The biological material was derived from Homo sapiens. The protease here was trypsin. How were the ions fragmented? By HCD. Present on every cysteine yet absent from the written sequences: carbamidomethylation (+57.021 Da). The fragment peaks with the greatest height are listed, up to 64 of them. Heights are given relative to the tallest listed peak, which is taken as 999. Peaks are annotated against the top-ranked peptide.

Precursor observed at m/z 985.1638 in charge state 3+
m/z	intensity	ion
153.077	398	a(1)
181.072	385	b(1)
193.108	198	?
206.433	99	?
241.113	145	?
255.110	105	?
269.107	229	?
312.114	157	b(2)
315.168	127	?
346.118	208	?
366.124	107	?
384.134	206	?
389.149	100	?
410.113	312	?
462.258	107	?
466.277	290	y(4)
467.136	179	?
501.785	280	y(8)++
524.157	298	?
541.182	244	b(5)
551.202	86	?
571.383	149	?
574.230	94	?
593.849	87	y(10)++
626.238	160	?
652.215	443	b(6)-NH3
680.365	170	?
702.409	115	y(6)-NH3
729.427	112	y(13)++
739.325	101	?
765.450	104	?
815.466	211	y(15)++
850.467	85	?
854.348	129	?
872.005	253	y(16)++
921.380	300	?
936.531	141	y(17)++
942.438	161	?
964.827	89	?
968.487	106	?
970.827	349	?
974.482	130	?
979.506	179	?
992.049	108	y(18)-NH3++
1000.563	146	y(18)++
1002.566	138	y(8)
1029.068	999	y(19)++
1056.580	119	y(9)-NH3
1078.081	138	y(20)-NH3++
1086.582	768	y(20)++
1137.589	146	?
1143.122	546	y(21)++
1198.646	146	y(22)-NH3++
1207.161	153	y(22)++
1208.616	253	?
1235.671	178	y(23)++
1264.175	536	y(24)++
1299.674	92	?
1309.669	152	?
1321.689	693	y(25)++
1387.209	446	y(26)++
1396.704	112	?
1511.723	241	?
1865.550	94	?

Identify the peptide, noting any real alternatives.
* (+43.01)-HMDGGQIDGQEITATAVLAPWPRPPPR, probability 0.99

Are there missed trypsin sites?
The peptide contains none.

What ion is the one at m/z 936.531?
The peak at m/z 936.531 comes from y(17)++, that is, the last 17 residues (EITATAVLAPWPRPPPR), charge 2+.